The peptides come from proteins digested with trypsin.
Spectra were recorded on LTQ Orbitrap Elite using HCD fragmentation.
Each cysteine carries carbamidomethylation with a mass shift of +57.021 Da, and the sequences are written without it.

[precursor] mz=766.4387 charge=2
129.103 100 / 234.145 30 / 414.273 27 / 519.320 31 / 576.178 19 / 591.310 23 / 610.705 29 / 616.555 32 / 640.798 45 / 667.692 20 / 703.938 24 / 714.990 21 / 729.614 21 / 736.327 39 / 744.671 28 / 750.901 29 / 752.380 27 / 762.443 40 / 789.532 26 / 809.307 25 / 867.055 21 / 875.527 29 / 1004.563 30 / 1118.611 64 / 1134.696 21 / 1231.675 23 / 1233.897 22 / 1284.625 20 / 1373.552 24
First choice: ATKINELGSVTIASK
How sure: 0.99
Modified residues: none; Calculated monoisotopic mass: 1530.8617 Da; Cleavages seen: 7 of 14; Order not shown by the fragments: A1-K3, G8-V10, T11-A13, S14-K15
Peaks accounted for:
m/z 129.103: y1-H2O
m/z 234.145: y2
m/z 414.273: b4
m/z 519.320: y5
m/z 762.443: y8
m/z 875.527: y9
m/z 1004.563: y10
m/z 1118.611: y11
m/z 1231.675: y12